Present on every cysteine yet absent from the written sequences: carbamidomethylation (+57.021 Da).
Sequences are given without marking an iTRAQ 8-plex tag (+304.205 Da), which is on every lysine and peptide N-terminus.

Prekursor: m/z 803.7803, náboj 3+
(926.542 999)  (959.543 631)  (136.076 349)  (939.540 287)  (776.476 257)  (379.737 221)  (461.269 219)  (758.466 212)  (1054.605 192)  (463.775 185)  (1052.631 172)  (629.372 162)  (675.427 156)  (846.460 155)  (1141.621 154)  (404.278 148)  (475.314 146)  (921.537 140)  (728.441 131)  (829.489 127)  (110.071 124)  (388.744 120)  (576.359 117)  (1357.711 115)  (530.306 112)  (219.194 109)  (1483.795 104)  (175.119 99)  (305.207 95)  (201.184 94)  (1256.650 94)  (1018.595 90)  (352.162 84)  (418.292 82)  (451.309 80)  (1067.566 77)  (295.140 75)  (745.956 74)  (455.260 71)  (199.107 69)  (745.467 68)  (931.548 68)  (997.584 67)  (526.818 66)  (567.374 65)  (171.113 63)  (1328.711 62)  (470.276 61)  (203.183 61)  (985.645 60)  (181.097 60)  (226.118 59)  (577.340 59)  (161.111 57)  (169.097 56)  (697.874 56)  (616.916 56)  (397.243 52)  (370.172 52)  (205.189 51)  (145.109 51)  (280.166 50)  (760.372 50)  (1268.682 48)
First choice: VATVTYLTDSGAPTVVLNQR
Assignment confidence: confident
Also possible: none
Chemical formula: C99[13C]7H177N28[15N]O34 | Intensity explained: 60% | Cleavages seen: 17 of 19 | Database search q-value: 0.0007 | Source protein: Uncharacterized protein (PTTT1_LOCUS24923, A0A8J9SMP8) | Position in protein: 208-227 | Precursor neutral mass: 2408.319 Da | Order not fixed by the main ion series: L17-Q19
Peaks accounted for:
(926.542 999) [y8]  (959.543 631) [unassigned]  (136.076 349) [immonium Y]  (939.540 287) [b6]  (776.476 257) [b5]  (379.737 221) [unassigned]  (461.269 219) [unassigned]  (758.466 212) [b5-18]  (1054.605 192) [y10]  (463.775 185) [y8(2+)]  (1052.631 172) [b7]  (629.372 162) [y5]  (675.427 156) [b4]  (846.460 155) [unassigned]  (1141.621 154) [y11]  (404.278 148) [b1]  (475.314 146) [b2]  (921.537 140) [b6-18]  (728.441 131) [y6]  (829.489 127) [y7]  (110.071 124) [unassigned]  (388.744 120) [unassigned]  (576.359 117) [b3]  (1357.711 115) [y13]  (530.306 112) [y4]  (219.194 109) [unassigned]  (1483.795 104) [b12]  (175.119 99) [y1]  (305.207 95) [unassigned]  (201.184 94) [unassigned]  (1256.650 94) [y12]  (1018.595 90) [unassigned]  (352.162 84) [unassigned]  (418.292 82) [unassigned]  (451.309 80) [unassigned]  (1067.566 77) [unassigned]  (295.140 75) [unassigned]  (745.956 74) [unassigned]  (455.260 71) [y8-17(2+)]  (199.107 69) [int. PT]  (745.467 68) [unassigned]  (931.548 68) [unassigned]  (997.584 67) [y9]  (526.818 66) [unassigned]  (567.374 65) [unassigned]  (171.113 63) [int. PT-28]  (1328.711 62) [unassigned]  (470.276 61) [unassigned]  (203.183 61) [unassigned]  (985.645 60) [unassigned]  (181.097 60) [int. PT-18]  (226.118 59) [int. GAP]  (577.340 59) [unassigned]  (161.111 57) [unassigned]  (169.097 56) [int. AP]  (697.874 56) [unassigned]  (616.916 56) [unassigned]  (397.243 52) [int. PTVV]  (370.172 52) [unassigned]  (205.189 51) [unassigned]  (145.109 51) [unassigned]  (280.166 50) [unassigned]  (760.372 50) [unassigned]  (1268.682 48) [b9]

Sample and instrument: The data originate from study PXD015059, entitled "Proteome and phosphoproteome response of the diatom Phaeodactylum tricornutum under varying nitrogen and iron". Derived from Phaeodactylum tricornutum. Recorded for this sample: material: cells. Digestion: trypsin. Recorded on LTQ Orbitrap Velos.